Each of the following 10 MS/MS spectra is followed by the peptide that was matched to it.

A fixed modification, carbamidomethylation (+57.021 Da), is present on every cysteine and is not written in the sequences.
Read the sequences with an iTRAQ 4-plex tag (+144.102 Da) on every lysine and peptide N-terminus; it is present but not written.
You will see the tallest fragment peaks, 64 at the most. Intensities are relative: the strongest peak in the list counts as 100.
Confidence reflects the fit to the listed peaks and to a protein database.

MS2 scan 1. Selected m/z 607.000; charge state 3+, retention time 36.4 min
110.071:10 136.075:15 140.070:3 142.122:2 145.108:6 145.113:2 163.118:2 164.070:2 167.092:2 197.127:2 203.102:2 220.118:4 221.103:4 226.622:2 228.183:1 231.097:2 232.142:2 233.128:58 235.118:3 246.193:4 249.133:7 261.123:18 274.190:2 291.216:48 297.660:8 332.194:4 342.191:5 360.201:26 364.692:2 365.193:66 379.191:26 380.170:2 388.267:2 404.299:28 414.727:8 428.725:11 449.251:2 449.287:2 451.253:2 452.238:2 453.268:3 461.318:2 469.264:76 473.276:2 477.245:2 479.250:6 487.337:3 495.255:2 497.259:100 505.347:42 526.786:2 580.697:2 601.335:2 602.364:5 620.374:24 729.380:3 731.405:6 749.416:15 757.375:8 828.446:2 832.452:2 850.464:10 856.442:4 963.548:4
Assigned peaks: 110.071 [imm(H)], 136.075 [imm(Y)], 145.108 [cleaved tag], 203.102 [internal-TE-28], 231.097 [internal-TE], 232.142 [b1], 233.128 [internal-PY-28], 235.118 [internal-HP], 249.133 [b3(2+)], 261.123 [internal-PY], 274.190 [y1-17], 291.216 [y1], 297.660 [b4(2+)], 342.191 [b2-18], 360.201 [b2], 379.191 [b5(2+)], 404.299 [y2], 428.725 [b6(2+)], 469.264 [a3], 473.276 [y7-18(2+)], 479.250 [b3-18], 487.337 [y3-18], 497.259 [b3], 505.347 [y3], 526.786 [b8-18(2+)], 602.364 [y4-18], 620.374 [y4], 729.380 [a5], 731.405 [y5-18], 749.416 [y5], 757.375 [b5], 828.446 [a6], 832.452 [y6-18], 850.464 [y6], 856.442 [b6], 963.548 [y7]
Candidate: SQHPYVLTEDTLK
Probability: 0.99

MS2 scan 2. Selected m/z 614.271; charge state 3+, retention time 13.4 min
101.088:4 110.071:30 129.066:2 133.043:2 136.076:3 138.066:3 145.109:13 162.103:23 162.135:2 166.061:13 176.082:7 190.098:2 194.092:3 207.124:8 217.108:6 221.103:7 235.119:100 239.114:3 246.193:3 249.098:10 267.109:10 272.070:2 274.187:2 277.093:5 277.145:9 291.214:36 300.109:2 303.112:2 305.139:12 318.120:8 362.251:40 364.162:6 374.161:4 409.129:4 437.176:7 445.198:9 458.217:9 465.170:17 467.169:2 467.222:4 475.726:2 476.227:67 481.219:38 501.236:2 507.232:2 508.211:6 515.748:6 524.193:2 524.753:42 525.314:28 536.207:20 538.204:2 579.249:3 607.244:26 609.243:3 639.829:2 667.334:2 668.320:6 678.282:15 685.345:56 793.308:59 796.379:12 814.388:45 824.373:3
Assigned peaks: 110.071 [imm(H)], 133.043 [imm(C(cam))], 136.076 [imm(Y)], 145.109 [cleaved tag], 207.124 [internal-PH-28], 235.119 [internal-PH], 239.114 [internal-HE-28], 249.098 [internal-HE-18], 267.109 [internal-HE], 274.187 [y1-17], 277.145 [a1], 291.214 [y1], 303.112 [internal-CAA], 305.139 [b1], 362.251 [y2], 364.162 [internal-PHE], 437.176 [a2], 465.170 [b2], 467.222 [y6-18(2+)], 476.227 [y6(2+)], 508.211 [a3], 515.748 [y7-18(2+)], 524.193 [internal-PHEC], 524.753 [y7(2+)], 525.314 [y3], 536.207 [b3], 579.249 [a4], 607.244 [b4], 667.334 [y4-18], 668.320 [y4-17], 678.282 [b5], 685.345 [y4], 793.308 [b6], 796.379 [y5-18], 814.388 [y5]
Candidate: CCAAADPHECYAK
Probability: 0.99

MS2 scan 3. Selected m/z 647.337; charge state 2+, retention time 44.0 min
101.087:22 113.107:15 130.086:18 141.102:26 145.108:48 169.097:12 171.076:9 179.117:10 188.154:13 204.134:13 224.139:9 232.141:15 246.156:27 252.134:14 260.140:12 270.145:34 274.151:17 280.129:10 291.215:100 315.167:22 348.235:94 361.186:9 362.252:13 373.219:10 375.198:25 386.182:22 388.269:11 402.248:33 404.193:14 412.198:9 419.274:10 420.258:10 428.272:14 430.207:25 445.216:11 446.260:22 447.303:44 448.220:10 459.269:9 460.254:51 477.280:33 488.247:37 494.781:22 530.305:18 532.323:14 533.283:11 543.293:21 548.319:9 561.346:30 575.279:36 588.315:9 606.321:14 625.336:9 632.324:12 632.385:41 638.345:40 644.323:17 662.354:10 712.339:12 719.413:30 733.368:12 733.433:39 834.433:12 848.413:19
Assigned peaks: 145.108 [cleaved tag], 232.141 [a1], 260.140 [b1], 291.215 [y1], 373.219 [b2], 402.248 [y2-18], 420.258 [y2], 459.269 [y3-18], 460.254 [b3], 477.280 [y3], 575.279 [b4], 588.315 [y4-18], 606.321 [y4], 638.345 [precursor-18(2+)], 719.413 [y5], 834.433 [y6]
Candidate: DISDIEGEK
Probability: 0.90

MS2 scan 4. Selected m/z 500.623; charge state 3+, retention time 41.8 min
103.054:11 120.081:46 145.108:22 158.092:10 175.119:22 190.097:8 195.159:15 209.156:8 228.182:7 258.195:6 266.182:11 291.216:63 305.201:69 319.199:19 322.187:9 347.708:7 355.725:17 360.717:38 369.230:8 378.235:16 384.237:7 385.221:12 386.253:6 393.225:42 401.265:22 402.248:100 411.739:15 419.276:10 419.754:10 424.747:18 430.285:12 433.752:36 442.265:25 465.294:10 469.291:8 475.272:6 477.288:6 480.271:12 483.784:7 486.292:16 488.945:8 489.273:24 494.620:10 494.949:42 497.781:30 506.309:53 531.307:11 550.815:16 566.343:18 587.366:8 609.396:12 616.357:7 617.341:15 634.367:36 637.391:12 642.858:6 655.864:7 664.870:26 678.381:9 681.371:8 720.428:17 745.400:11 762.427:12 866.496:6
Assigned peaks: 120.081 [imm(F)], 145.108 [cleaved tag], 158.092 [y1-17], 175.119 [y1], 209.156 [b1(2+)], 319.199 [b3(2+)], 322.187 [y2], 360.717 [b4-18(2+)], 393.225 [y3], 424.747 [b5-18(2+)], 433.752 [b5(2+)], 494.620 [precursor-18(3+)], 494.949 [precursor-17(3+)], 497.781 [b6(2+)], 506.309 [y4], 609.396 [a3], 617.341 [y5-17], 634.367 [y5], 637.391 [b3], 720.428 [b4-18], 745.400 [y6-17], 762.427 [y6], 866.496 [b5]
Candidate: KGYTQQLAFR
Probability: 0.99

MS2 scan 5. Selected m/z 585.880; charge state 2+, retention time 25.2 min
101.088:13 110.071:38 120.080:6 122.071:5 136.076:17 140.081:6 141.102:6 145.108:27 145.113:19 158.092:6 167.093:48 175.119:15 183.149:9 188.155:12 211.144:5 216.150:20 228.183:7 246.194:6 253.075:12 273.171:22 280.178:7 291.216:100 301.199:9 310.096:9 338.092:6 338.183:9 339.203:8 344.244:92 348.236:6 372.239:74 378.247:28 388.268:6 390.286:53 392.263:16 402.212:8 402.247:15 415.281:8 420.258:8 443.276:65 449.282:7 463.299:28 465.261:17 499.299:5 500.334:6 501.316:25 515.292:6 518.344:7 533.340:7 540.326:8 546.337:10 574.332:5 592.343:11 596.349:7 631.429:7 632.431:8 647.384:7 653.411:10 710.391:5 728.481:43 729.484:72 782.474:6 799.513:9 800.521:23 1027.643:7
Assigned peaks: 183.149 [internal-PL-28], 188.155 [a1], 211.144 [internal-PL], 216.150 [b1], 273.171 [b2], 291.216 [y1], 339.203 [internal-PLQ], 344.244 [a3], 372.239 [b3], 390.286 [y2], 415.281 [a4], 443.276 [b4], 500.334 [y3-18], 501.316 [y3-17], 518.344 [y3], 540.326 [b5], 631.429 [y4], 653.411 [b6], 728.481 [y5], 799.513 [y6]
Candidate: AGVAPLQVK
Probability: 0.99

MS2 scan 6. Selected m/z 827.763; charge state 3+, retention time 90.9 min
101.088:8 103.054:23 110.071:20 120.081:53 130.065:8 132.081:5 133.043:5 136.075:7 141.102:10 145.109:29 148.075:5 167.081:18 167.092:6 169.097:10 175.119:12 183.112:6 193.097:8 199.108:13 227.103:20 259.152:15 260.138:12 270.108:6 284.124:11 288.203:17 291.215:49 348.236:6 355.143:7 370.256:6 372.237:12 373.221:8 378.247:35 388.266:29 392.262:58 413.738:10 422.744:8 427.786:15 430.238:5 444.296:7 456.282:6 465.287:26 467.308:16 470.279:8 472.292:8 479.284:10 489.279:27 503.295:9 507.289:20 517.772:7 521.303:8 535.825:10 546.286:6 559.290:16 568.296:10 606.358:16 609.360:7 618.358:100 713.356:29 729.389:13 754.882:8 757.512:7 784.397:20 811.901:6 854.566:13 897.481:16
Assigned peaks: 110.071 [imm(H)], 145.109 [cleaved tag], 259.152 [b1], 291.215 [y1], 372.237 [b2], 392.262 [y2], 503.295 [y3-18], 517.772 [b8(2+)], 521.303 [y3], 559.290 [b9-18(2+)], 568.296 [b9(2+)], 618.358 [y4], 713.356 [b5], 729.389 [y5-17], 754.882 [b12(2+)], 784.397 [b6], 811.901 [b13(2+)], 897.481 [b7]
Candidate: NLPEDAIHTMIENLQPETK
Probability: 0.99

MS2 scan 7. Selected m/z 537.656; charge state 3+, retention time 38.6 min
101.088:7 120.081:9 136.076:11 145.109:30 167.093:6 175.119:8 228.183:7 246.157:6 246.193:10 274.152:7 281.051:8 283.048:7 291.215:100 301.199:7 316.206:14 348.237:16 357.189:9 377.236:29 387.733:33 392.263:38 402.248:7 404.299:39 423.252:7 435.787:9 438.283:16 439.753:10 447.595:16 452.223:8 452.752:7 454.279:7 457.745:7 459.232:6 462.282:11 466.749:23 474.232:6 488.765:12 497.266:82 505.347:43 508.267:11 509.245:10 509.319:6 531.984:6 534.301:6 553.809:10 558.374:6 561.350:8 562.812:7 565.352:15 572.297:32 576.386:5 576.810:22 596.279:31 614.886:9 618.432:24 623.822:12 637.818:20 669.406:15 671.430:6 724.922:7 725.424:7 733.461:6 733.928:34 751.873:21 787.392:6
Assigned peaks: 120.081 [imm(F)], 145.109 [cleaved tag], 246.157 [a1], 274.152 [b1], 291.215 [y1], 392.263 [y2], 439.753 [b5(2+)], 459.232 [b3], 497.266 [b6(2+)], 505.347 [y3], 531.984 [precursor-17(3+)], 553.809 [b7(2+)], 618.432 [y4], 669.406 [y9(2+)], 733.461 [y5]
Candidate: EGQFKDIITK
Probability: 0.99

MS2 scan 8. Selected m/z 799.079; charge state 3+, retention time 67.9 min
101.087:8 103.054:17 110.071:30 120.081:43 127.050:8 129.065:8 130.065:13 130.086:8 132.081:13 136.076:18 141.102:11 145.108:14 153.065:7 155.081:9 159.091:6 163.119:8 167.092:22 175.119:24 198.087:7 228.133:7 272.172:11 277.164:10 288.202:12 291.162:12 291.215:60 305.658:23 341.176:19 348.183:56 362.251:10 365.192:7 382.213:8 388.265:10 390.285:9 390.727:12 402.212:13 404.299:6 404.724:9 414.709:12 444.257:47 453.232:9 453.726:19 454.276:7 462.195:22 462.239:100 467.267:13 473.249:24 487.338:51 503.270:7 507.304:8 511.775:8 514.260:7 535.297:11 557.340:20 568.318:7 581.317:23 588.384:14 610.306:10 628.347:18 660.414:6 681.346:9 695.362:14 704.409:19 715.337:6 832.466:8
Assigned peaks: 110.071 [imm(H)], 120.081 [imm(F)], 136.076 [imm(Y)], 145.108 [cleaved tag], 291.215 [y1], 305.658 [b5(2+)], 341.176 [b6(2+)], 390.285 [y2], 402.212 [b3], 414.709 [b7(2+)], 473.249 [b4], 487.338 [y3], 514.260 [b9(2+)], 588.384 [y4], 610.306 [b5], 681.346 [b6]
Candidate: EGAAHAFAQYNLDQFTPVK
Probability: 0.99

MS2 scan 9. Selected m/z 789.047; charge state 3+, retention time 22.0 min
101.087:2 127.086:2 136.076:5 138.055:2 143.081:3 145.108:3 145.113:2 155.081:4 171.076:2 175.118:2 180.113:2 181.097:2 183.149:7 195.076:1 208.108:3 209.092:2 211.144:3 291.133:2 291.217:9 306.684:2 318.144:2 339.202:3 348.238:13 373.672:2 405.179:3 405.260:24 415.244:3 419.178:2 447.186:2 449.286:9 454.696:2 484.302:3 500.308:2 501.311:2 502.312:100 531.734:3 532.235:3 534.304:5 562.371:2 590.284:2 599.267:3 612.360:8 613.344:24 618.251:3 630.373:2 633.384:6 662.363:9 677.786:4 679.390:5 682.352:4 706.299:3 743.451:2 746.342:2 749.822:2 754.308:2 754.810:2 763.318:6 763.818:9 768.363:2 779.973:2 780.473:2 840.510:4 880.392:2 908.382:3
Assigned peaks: 127.086 [internal-PG-28], 136.076 [imm(Y)], 155.081 [internal-PG], 183.149 [internal-PI-28], 211.144 [internal-PI], 291.217 [y1], 318.144 [internal-PGY], 339.202 [internal-PIQ], 348.238 [y2], 405.260 [y3], 419.178 [b5(2+)], 447.186 [internal-PGYE], 454.696 [b6(2+)], 484.302 [y4-18], 502.312 [y4], 531.734 [b8(2+)], 532.235 [b8(2+)+i], 590.284 [b3], 613.344 [y5-17], 618.251 [internal-PGYEGN], 630.373 [y5], 677.786 [b10(2+)], 706.299 [b11(2+)], 743.451 [y6], 754.308 [b12-18(2+)], 754.810 [b12-17(2+)], 763.318 [b12(2+)], 763.818 [b12(2+)+i], 840.510 [y7], 880.392 [a6], 908.382 [b6]
Candidate: RCESCAPGYEGNPIQPGGK
Probability: 0.99

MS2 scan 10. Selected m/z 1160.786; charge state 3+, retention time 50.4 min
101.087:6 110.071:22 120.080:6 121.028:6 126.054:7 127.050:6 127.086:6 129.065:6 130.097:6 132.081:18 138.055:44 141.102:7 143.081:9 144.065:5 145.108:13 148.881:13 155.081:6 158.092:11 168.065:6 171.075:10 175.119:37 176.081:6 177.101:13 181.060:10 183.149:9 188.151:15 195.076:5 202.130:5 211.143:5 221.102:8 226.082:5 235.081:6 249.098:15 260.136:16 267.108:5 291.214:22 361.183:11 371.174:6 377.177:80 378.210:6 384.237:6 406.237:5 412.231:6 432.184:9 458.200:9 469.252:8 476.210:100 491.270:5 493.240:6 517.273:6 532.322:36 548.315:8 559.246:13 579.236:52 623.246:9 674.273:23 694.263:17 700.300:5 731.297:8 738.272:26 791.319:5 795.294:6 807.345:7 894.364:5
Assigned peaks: 110.071 [imm(H)], 145.108 [cleaved tag], 158.092 [y1-17], 175.119 [y1], 183.149 [internal-PL-28], 211.143 [internal-PL], 249.098 [internal-EH-18], 260.136 [b1], 267.108 [internal-EH], 361.183 [b2], 371.174 [internal-CPL], 377.177 [y3], 458.200 [b3-18], 476.210 [b3], 559.246 [b4-64], 579.236 [y5], 623.246 [b4], 674.273 [b5-64], 694.263 [y6], 731.297 [b6-64], 738.272 [b5], 795.294 [b6], 807.345 [y7], 894.364 [b7]
Candidate: DTDM(ox)DGVGDQCDNCPLEHNPDQLDSDSDR
Probability: 0.90

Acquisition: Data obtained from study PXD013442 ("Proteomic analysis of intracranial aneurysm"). The sample analysed here came from Homo sapiens. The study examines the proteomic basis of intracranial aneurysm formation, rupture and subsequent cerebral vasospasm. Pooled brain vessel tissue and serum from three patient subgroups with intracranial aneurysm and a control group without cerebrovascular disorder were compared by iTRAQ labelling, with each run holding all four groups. The sample: material: brain vessel tissue; groups in itraq mix: control and three intracranial aneurysm subgroups (pooled). The peptides result from digestion with trypsin. For these measurements the instrument was LTQ Orbitrap and fragmentation was done by HCD.